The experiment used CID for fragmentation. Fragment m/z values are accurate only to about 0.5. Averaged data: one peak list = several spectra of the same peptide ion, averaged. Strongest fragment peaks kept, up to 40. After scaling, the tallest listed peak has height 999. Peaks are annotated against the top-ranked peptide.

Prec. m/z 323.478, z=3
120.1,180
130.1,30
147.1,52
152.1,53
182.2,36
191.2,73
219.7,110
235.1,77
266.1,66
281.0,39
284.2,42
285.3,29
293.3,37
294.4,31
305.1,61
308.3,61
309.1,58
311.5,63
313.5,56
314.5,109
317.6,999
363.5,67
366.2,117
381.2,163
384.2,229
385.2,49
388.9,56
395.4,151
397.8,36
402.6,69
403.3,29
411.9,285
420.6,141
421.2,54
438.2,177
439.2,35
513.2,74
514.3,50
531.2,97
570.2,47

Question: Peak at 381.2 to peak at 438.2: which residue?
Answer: Here the gap is 57.0, a match for glycine (G) with its residue mass of 57.0.

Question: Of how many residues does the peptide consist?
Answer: Peptide length = 8 residues.

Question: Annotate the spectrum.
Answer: 147.1 [y1] | 381.2 [y3] | 438.2 [y4] | 219.7 [y4^2] | 293.3 [y5^2] | 384.2 [b3] | 531.2 [b4] | 411.9 [b7^2] | 317.6 [parent-H2O^3] | 120.1 [immonium F] | 385.2 [b3 iso1] | 439.2 [y4 iso1]

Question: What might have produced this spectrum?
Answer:
* GYYFGM[+15.9949]SK (0.98)

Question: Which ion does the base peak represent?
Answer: m/z 317.6: parent-H2O^3, the whole peptide after loss of water.

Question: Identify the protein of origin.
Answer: Phosphatidylinositol 4-kinase stt4 (stt4, Q9USR3), residues 597 to 604.

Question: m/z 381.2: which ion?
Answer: m/z 381.2, ion y3, the last 3 residues (MSK), charge 1+.